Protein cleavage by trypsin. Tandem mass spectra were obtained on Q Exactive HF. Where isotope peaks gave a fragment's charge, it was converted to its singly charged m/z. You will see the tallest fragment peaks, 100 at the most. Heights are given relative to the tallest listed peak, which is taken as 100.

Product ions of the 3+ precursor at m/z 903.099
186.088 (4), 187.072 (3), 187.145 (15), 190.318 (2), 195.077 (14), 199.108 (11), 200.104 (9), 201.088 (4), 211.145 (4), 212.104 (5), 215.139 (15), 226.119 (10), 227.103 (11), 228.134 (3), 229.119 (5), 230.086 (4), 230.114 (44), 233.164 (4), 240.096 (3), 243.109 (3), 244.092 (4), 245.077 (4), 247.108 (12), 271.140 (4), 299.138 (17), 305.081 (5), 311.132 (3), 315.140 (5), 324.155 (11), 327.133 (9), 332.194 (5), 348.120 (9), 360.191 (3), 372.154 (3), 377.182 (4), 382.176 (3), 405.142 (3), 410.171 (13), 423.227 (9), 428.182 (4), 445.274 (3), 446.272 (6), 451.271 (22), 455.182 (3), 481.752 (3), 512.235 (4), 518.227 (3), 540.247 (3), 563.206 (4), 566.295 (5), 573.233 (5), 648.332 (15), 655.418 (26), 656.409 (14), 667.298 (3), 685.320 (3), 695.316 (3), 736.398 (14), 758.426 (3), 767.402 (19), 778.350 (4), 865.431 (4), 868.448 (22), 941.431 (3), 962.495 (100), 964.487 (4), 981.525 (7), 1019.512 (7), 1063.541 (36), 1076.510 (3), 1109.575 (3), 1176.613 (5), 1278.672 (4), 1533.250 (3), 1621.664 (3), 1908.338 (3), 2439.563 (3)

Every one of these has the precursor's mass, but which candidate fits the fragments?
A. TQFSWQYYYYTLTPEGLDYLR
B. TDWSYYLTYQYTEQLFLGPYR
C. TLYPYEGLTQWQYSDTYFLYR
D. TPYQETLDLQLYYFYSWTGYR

The answer is A.

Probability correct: 0.99
Labelled peaks:
962.495 y8
230.114 b2
1063.541 y9
451.271 y3
736.398 y6
410.171 internal YYT-H2O
212.104 b2-H2O
566.295 y4
1176.613 y10
865.431 y7
428.182 internal YYT
778.350 b6
512.235 internal PEGLD
377.182 b3
481.752 y8^2
360.191 y6-NH3^2